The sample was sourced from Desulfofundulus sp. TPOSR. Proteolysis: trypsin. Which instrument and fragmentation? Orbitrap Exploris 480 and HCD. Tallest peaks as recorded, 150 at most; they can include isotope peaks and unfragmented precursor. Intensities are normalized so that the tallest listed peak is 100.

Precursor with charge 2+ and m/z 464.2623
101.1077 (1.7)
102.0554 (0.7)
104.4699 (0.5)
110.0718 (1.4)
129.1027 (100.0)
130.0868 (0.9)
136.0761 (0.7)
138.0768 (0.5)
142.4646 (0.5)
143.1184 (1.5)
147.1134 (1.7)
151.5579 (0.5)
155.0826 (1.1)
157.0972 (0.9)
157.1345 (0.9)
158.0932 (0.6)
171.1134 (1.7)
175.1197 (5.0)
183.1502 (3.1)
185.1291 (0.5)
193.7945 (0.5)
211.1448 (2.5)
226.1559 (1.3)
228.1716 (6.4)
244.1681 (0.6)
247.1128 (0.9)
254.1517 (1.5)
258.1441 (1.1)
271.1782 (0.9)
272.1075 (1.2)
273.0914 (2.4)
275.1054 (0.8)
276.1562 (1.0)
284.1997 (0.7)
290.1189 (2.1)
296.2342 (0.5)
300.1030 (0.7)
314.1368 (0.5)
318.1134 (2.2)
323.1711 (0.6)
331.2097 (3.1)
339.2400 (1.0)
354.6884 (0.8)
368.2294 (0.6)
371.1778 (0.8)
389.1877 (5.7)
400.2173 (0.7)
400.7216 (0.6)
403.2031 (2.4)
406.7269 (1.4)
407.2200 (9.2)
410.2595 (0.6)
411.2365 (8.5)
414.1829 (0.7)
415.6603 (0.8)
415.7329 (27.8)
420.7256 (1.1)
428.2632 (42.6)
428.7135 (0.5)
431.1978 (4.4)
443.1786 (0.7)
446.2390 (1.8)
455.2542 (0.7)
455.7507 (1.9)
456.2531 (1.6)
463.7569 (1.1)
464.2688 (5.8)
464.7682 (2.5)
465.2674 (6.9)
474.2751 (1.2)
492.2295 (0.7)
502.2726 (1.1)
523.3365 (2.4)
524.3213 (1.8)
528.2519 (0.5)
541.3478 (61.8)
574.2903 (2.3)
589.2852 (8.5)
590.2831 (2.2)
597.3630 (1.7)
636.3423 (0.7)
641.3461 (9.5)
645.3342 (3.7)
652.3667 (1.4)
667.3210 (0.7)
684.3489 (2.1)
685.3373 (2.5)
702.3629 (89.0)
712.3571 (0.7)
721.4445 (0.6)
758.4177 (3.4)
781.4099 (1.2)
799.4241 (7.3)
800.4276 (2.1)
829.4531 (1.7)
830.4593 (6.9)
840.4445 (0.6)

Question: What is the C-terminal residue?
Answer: It is lysine (K).

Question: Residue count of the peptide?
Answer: It has 8 residues.

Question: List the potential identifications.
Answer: KPLPSEEK
Estimated probability: 0.98

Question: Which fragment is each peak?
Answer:
mz,ion
101.11,a1
102.06,imm. E
129.10,y1-H2O
130.09,y1-NH3
147.11,y1
226.16,b2
258.14,y2-H2O
276.16,y2
314.14,int. PSE
339.24,b3
400.22,y7^2+
400.72,y7^2+ 13C
443.18,int. PSEE
455.25,p-H2O^2+
455.75,p-NH3^2+
456.25,p-NH3^2+ 13C
492.23,y4
589.29,y5
590.28,y5 13C
652.37,b6
685.34,y6-NH3
702.36,y6
781.41,b7
799.42,y7
800.43,y7 13C